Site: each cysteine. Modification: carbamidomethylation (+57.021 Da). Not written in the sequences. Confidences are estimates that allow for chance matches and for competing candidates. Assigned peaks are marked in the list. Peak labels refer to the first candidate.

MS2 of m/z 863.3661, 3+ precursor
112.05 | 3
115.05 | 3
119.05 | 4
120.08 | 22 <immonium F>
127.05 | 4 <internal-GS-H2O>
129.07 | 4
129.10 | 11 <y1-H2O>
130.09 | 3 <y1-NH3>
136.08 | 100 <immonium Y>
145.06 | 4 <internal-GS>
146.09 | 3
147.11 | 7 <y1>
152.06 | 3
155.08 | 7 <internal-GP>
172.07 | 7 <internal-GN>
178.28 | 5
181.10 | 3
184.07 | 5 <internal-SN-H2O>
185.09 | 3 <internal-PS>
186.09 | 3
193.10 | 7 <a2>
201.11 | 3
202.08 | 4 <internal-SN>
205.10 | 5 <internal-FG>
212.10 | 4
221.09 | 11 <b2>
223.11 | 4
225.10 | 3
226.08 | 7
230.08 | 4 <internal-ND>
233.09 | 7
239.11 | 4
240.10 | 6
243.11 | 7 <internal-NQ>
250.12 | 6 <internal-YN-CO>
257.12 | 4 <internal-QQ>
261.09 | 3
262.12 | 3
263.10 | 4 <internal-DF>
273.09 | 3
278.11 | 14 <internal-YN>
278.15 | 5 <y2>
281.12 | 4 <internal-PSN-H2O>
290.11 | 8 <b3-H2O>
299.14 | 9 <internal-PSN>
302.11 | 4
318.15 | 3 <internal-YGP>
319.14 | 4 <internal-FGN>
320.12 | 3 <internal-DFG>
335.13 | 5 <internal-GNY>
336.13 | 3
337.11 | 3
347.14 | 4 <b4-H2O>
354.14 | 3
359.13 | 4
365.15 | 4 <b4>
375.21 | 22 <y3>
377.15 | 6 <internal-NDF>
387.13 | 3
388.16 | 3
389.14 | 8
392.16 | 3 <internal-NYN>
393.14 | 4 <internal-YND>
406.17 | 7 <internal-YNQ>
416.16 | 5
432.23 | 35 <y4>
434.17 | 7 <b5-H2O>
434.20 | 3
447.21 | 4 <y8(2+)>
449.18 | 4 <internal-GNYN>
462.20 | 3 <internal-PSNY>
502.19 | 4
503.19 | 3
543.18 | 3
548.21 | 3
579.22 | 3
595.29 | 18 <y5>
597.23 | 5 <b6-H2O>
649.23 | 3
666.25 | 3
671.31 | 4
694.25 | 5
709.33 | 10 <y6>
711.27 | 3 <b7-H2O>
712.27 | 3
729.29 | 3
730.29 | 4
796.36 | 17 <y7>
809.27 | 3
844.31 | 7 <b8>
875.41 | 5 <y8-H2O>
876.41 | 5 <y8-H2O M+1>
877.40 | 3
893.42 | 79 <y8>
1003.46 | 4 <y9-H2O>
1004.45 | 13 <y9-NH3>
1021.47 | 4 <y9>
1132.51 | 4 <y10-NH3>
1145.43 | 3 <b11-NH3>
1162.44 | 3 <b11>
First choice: YGSGSYNDFGNYNQQPSNYGPMK
Match probability: 99%
Not ruled out: none in contention
Mods: none
Molecular formula: C113H154N30O39S
Theoretical neutral mass: 2587.0710 Da
Share of listed intensity explained: 77%
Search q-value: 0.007
Peptide ends: one end was not made by the enzyme
Order not fixed by the main ion series: Y1-G2, S3-G4, S5-D8, F9-N11, Y12-Q14

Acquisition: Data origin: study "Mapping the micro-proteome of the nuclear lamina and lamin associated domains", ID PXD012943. In terms of species, the sample is from Mus musculus. Protease: trypsin. Fragment spectra were generated by HCD and measured on LTQ Orbitrap.